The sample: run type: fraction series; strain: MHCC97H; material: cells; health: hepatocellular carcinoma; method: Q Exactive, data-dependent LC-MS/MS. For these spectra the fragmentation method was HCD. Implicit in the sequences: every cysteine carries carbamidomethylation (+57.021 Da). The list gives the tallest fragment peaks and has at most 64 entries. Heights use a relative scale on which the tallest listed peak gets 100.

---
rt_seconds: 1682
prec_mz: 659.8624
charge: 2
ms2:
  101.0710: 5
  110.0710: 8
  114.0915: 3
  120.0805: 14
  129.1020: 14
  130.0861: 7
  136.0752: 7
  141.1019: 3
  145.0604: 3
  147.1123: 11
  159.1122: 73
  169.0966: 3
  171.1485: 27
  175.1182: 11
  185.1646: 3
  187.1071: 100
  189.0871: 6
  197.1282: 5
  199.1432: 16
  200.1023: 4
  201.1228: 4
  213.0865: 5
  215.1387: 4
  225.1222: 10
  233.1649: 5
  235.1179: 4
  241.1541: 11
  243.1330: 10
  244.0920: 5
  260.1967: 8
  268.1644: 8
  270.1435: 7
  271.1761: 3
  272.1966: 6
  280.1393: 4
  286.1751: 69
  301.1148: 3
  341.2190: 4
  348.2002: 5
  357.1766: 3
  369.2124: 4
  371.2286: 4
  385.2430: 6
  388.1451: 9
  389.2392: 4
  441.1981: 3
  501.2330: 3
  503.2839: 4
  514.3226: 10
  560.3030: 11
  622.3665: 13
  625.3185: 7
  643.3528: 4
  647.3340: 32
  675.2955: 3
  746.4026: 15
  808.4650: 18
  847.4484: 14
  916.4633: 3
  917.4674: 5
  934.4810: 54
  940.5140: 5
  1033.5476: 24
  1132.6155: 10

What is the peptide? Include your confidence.
* SVVVSTVSGNELK (0.99)

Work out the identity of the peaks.
b(2) at 187.1071, a(2) at 159.1122, b(3) at 286.1751, y(9) at 934.4810, y(6) at 647.3340, internal-VV-CO at 171.1485, y(10) at 1033.5476, internal-VV at 199.1432, y(7) at 746.4026, y(1)-H2O at 129.1020, y(8) at 847.4484, y(5) at 560.3030, y(1) at 147.1123, y(11) at 1132.6155, internal-EL at 243.1330, internal-EL-H2O at 225.1222, internal-SGNE at 388.1451, b(3)-H2O at 268.1644, y(2) at 260.1967, y(1)-NH3 at 130.0861, b(4) at 385.2430, internal-ST at 189.0871, internal-NE at 244.0920, internal-EL-CO at 215.1387, y(3) at 389.2392, y(3)-H2O at 371.2286, internal-TV at 201.1228, y(4) at 503.2839, internal-NEL at 357.1766, b(2)-H2O at 169.0966, internal-GNE at 301.1148, y(9)-H2O at 916.4633, internal-SG at 145.0604

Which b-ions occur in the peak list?
b2, b3 and b4.

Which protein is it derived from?
Proteasome adapter and scaffold protein ECM29 (ECPAS, Q5VYK3), residues 718 to 730.